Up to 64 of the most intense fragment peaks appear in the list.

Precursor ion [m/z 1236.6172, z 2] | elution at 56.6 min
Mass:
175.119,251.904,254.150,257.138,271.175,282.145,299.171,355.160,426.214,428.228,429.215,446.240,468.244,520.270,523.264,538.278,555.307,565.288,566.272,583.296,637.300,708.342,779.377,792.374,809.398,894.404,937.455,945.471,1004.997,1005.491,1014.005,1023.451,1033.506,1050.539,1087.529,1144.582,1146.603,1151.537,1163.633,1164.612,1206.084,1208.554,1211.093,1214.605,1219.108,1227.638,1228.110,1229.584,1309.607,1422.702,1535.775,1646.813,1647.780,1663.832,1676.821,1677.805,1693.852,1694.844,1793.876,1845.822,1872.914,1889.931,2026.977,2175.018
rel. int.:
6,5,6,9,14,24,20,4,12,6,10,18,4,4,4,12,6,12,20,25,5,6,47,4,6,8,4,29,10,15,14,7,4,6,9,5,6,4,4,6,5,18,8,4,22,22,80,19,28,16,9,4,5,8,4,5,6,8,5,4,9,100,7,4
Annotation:
  175.119 y1 +R
  523.264 y4 +NYA
  637.300 y5 +N
  708.342 y6 +A
  779.377 y7 +A
  894.404 y8 +D
  1023.451 y9 +E
  1151.537 y10 +K
  1208.554 y11 +G
  1309.607 y12 +T
  1422.702 y13 +I
  1535.775 y14 +L
  1663.832 y15 +Q
  1889.931 y17 +PE
  945.471 y17^2+
  2026.977 y18 +H
  1014.005 y18^2+
  1087.529 y19^2+ +F
  299.171 b2 +(cam)-QL
  446.240 b3 +F
  583.296 b4 +H
  809.398 b6 +PE
  937.455 b7 +Q
  1050.539 b8 +L
  1163.633 b9 +I
  1693.852 b14
  1646.813 y15-NH3
  1872.914 y17-NH3
  1004.997 y18-H2O^2+
  1005.491 y18-NH3^2+
  282.145 b2-NH3
  428.228 b3-H2O
  429.215 b3-NH3
  565.288 b4-H2O
  566.272 b4-NH3
  792.374 b6-NH3
  1033.506 b8-NH3
  1146.603 b9-NH3
  1676.821 b14-NH3
  271.175 a2
  555.307 a4
  1228.110 prec-NH3^2+
  355.160 PEQ internal
  468.244 PEQL internal
  1694.844 b14 iso1
Ranked matches: {"(cam)-QLFHPEQLITGKEDAANNYAR": "tentative, 40%", "something else": "tentative, 60%"}
Precursor neutral mass: 2471.220 Da

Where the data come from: In terms of species, the sample is from Mus musculus. Recorded for this sample: strain: C57BL/6; material: forebrain; time: postnatal day 0; genotype: wild type; treatment: Ythdf2 antibody pull-down; extract: co-immunoprecipitation, in-gel digest. Digestion enzyme: trypsin. Setup: Q Exactive Plus, HCD.